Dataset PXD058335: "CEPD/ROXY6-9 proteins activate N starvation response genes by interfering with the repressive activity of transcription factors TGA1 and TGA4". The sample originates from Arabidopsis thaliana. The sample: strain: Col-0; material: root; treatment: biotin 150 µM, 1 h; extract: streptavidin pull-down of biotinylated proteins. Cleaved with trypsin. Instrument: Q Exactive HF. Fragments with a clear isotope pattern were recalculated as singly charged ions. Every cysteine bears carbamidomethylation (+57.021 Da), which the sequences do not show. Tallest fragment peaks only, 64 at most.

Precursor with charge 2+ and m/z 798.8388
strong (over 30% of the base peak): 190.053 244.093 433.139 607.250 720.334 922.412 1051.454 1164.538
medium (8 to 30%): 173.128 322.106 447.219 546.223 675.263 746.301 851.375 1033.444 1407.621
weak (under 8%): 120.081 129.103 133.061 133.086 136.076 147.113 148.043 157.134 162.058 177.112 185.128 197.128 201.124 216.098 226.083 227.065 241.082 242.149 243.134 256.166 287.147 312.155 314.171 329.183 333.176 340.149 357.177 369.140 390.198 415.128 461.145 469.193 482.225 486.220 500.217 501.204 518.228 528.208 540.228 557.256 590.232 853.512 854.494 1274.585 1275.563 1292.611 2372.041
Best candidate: [Acetyl]-M[Oxidation]DQIEAMLCGGGEK
Confidence in the match: 0.99
Modifications: acetylation on the N-terminus and oxidation on M1 | Precursor mass error: +0.1 ppm | Share of listed intensity explained: 84% | Cleavages seen: 11 of 13 | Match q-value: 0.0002 | Residues the ladder does not order: D2-Q3, G12-E13
Fragment assignments:
129.103,y1-H2O
147.113,y1
162.058,a1
190.053,b1
216.098,internal DQ-CO
241.082,b2-CH4SO
242.149,internal QI
243.134,internal IE
244.093,internal DQ
314.171,internal IEA
333.176,y3
357.177,internal DQI
369.140,b3-CH4SO
390.198,y4
415.128,b3-H2O
433.139,b3
447.219,y5
482.225,b4-CH4SO
486.220,internal DQIE
518.228,a4
528.208,b4-H2O
546.223,b4
607.250,y6
675.263,b5
720.334,y7
746.301,b6
851.375,y8
922.412,y9
1033.444,y10-H2O
1051.454,y10
1164.538,y11
1274.585,y12-H2O
1275.563,y12-NH3
1407.621,y13